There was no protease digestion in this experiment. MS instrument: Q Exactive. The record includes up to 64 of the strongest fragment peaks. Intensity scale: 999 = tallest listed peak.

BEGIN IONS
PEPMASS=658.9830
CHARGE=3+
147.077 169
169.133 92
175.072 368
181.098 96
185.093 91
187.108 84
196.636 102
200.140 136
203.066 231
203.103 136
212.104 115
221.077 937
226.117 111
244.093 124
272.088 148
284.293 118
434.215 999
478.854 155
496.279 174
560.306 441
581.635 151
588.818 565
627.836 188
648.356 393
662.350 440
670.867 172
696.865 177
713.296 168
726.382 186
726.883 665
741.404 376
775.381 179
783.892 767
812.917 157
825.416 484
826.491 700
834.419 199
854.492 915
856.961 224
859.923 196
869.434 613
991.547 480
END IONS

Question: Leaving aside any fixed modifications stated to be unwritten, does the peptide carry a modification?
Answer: No, nothing to report.

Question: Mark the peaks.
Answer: 221.077 y2 | 434.215 b3 | 741.404 b6 | 854.492 b7 | 991.547 b8 | 496.279 b8++ | 560.306 b9++ | 588.818 b10++ | 662.350 b11++ | 726.382 b12++ | 783.892 b13++ | 834.419 b14++ | 203.066 y2-H2O | 775.381 b13-NH3++ | 825.416 b14-H2O++ | 826.491 a7 | 147.077 int(SS-CO) | 175.072 int(SS) | 212.104 int(NP) | 244.093 int(QD)

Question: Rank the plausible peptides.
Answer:
* RYNPPIIHQGFQDTSSD, 99%

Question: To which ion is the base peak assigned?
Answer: The ion at m/z 434.215 is b3, corresponding to the first 3 residues (RYN), charge 1+.

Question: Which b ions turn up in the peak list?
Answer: b3, b6, b7, b8, b9, b10, b11, b12, b13 and b14.

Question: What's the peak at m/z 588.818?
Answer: The signal at m/z 588.818 is annotated b10++: the first 10 residues (RYNPPIIHQG), charge 2+.